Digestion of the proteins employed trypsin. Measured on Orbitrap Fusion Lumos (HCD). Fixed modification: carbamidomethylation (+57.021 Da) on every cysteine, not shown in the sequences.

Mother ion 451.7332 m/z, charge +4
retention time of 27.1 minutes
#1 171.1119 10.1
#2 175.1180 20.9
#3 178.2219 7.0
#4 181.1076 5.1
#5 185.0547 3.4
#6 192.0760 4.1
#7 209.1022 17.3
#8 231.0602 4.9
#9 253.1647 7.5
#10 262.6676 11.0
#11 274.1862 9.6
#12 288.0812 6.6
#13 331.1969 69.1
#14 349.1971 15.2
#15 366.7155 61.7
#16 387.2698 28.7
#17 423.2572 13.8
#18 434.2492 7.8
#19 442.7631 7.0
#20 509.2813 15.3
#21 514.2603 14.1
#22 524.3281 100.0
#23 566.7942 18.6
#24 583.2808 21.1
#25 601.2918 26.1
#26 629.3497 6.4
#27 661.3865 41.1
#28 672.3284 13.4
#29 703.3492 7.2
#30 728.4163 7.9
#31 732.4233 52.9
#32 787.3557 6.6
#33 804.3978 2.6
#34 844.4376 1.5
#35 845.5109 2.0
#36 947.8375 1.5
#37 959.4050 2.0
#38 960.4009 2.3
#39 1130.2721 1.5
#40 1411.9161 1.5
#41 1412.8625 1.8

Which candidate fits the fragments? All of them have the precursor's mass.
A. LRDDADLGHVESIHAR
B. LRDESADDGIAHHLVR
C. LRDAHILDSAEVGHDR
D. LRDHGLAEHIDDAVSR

B, peptide LRDESADDGIAHHLVR. Matched b and y ions per candidate: 1 for A, 18 for B, 1 for C and 1 for D.

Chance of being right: 0.99
Fragment annotation: y1+ 175.1180, y2+ 274.1862, y3+ 387.2698, y4+ 524.3281, y4++ 262.6676, y5+ 661.3865, y5++ 331.1969, y6+ 732.4233, y6++ 366.7155, y7+ 845.5109, y7++ 423.2572, y9++ 509.2813, y10++ 566.7942, b4+ 514.2603, b5+ 601.2918, b6+ 672.3284, b7+ 787.3557, b9+ 959.4050, b2-NH3+ 253.1647, b5-H2O+ 583.2808, int GI 171.1119, int AH-CO 181.1076, int AH 209.1022, int DD 231.0602, int DDG 288.0812, b9+ iso1 960.4009